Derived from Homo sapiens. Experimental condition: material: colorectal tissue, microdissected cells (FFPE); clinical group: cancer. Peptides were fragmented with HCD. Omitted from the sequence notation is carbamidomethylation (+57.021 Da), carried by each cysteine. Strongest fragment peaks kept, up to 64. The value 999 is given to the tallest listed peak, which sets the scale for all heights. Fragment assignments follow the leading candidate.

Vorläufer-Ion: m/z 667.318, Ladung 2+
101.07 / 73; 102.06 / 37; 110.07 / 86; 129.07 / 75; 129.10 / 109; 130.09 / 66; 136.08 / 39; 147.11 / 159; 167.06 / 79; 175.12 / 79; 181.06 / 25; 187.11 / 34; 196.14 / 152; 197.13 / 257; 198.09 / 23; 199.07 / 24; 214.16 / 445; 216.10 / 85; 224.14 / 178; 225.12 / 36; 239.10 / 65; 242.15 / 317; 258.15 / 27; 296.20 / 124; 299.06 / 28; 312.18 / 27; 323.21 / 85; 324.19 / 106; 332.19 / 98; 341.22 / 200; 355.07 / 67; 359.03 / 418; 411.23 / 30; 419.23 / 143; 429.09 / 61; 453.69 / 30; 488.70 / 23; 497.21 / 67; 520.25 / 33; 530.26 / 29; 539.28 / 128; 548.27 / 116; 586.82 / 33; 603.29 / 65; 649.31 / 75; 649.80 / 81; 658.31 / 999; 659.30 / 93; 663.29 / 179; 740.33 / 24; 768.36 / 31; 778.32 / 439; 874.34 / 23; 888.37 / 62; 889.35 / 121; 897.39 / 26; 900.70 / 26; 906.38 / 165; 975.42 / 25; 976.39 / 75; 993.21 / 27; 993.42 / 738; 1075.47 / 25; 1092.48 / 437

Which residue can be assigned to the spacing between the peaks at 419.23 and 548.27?
The separation is 129.04, consistent with glutamate (E) at residue mass 129.04.

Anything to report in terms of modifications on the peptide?
No, nothing to report.

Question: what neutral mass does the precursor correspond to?
1332.621 Da; that is (m/z − 1.00728) times 2.

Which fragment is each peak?
y1	147.11
y3	332.19
y4	419.23
y5	548.27
y6	663.29
y7	778.32
y8	906.38
y8++	453.69
y9	993.42
y9++	497.21
y10	1092.48
y11++	603.29
b2	242.15
b3	341.22
y1-H2O	129.10
y1-NH3	130.09
y2-NH3	258.15
y5-H2O	530.26
y8-H2O	888.37
y8-NH3	889.35
y9-NH3	976.39
y9-NH3++	488.70
b2-H2O	224.14
b2-NH3	225.12
b3-H2O	323.21
b3-NH3	324.19
b4-NH3	411.23
b7-H2O	768.36
b8-H2O	897.39
a1	101.07
a2	214.16
precursor-H2O++	658.31
int(VS)	187.11
int(SQ-H2O)	198.09
int(SQ)	216.10
E immonium	102.06

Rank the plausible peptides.
1) QLVSQDDESGQK [very high, 99%]